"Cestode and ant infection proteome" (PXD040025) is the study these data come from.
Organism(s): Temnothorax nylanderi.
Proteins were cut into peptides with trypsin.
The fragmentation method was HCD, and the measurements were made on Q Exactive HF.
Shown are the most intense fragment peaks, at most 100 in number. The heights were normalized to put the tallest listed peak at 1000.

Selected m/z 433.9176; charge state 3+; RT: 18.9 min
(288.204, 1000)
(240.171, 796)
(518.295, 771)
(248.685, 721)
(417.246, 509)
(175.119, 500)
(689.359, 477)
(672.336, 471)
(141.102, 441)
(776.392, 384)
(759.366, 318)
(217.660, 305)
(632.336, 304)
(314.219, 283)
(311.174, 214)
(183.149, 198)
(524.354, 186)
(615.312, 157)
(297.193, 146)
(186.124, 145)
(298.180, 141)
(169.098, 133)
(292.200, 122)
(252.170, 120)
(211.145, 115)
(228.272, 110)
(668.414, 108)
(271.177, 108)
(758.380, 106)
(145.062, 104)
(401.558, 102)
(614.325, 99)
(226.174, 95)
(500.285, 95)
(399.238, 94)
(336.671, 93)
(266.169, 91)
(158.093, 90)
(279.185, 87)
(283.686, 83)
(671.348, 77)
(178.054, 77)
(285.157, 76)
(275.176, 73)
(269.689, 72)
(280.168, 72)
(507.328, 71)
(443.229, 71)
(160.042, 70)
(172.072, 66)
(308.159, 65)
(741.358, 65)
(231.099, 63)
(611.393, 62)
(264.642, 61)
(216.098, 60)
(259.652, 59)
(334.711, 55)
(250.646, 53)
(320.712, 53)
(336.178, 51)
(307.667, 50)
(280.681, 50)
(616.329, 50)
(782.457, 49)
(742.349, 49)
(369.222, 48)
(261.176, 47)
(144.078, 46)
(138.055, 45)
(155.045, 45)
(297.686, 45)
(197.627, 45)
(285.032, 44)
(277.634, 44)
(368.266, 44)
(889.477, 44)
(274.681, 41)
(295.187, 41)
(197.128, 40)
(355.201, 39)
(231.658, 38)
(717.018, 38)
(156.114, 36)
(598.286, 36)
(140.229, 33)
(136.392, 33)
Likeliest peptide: [+57.0215]-KKPLSGNTELR
ID confidence: probable, 90%
Close rivals: nothing close
Error: +0.2 ppm; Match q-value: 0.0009; Neutral mass: 1298.731 Da
Annotation: internal GN-CO 144.078, internal SG 145.062, y1-NH3 158.093, internal GN 172.072, y1 175.119, internal PL-CO 183.149, b1 186.124, b3-NH3^2+ 197.627, internal PL 211.145, internal NT 216.098, internal TE 231.099, y4-H2O^2+ 250.646, y4^2+ 259.652, y2-NH3 271.177, y2 288.204, b2-NH3 297.193, b5-NH3^2+ 297.686, y5-H2O^2+ 307.667, y5-NH3^2+ 308.159, b2 314.219, b6^2+ 334.711, y6-H2O^2+ 336.178, y6-NH3^2+ 336.671, internal PLSG 355.201, y3-H2O 399.238, y3 417.246, y4-H2O 500.285, b4-NH3 507.328, y4 518.295, b4 524.354, b5 611.393, y5-H2O 614.325, y5-NH3 615.312, y5 632.336, b6 668.414, y6-H2O 671.348, y6-NH3 672.336, y6 689.359, y7-H2O 758.380, y7-NH3 759.366, y7 776.392, b7 782.457, y8 889.477